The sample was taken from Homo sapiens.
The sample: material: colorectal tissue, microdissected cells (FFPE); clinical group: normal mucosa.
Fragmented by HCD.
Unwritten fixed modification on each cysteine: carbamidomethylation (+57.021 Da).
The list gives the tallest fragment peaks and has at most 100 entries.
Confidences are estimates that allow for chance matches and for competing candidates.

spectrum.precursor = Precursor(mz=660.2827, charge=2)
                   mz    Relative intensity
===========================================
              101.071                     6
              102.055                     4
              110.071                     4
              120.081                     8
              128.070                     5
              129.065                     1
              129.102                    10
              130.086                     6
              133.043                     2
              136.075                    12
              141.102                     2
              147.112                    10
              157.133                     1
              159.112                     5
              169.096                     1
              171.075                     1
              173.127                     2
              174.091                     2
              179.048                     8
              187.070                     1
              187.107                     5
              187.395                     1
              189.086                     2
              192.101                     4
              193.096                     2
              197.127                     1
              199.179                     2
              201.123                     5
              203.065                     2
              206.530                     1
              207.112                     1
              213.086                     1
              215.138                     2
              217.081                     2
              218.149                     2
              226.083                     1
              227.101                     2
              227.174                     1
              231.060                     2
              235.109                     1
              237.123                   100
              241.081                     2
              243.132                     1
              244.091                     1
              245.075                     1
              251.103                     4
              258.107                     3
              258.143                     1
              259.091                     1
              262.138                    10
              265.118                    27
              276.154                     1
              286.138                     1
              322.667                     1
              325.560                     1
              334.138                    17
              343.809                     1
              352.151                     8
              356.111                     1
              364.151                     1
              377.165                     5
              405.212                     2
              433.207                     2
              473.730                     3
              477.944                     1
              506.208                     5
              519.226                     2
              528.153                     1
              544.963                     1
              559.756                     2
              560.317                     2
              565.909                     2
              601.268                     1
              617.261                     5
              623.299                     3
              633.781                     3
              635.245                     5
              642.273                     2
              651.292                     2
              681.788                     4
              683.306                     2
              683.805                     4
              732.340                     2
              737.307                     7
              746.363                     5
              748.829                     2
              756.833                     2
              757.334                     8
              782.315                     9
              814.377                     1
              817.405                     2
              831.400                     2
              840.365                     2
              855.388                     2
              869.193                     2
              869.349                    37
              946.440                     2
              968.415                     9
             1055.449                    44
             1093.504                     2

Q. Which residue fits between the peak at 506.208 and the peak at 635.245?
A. The spacing comes out at 129.037. That corresponds to glutamate (E), residue mass 129.043.

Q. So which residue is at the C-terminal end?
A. K (lysine).

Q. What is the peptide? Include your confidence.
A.
  TYSVSFEEDDK 99%

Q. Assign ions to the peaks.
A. 102.055 = Imm-E, 120.081 = Imm-F, 129.102 = y1-H2O, 130.086 = y1-NH3, 136.075 = Imm-Y, 147.112 = y1, 159.112 = internal-SV-CO, 169.096 = internal-SV-H2O, 187.107 = internal-SV, 203.065 = internal-DD-CO, 207.112 = internal-SF-CO, 217.081 = internal-ED-CO, 231.060 = internal-DD, 235.109 = internal-SF, 237.123 = a2, 241.081 = internal-EE-H2O, 245.075 = internal-ED, 251.103 = internal-YS, 259.091 = internal-EE, 262.138 = y2, 265.118 = b2, 334.138 = b3-H2O, 352.151 = b3, 364.151 = internal-SFE, 377.165 = y3, 433.207 = b4-H2O, 506.208 = y4, 519.226 = y9-H2O²⁺, 635.245 = y5, 782.315 = y6, 869.349 = y7, 968.415 = y8, 1055.449 = y9

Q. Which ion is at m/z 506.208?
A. The ion at m/z 506.208 is y4, corresponding to the last 4 residues (EDDK), charge 1+.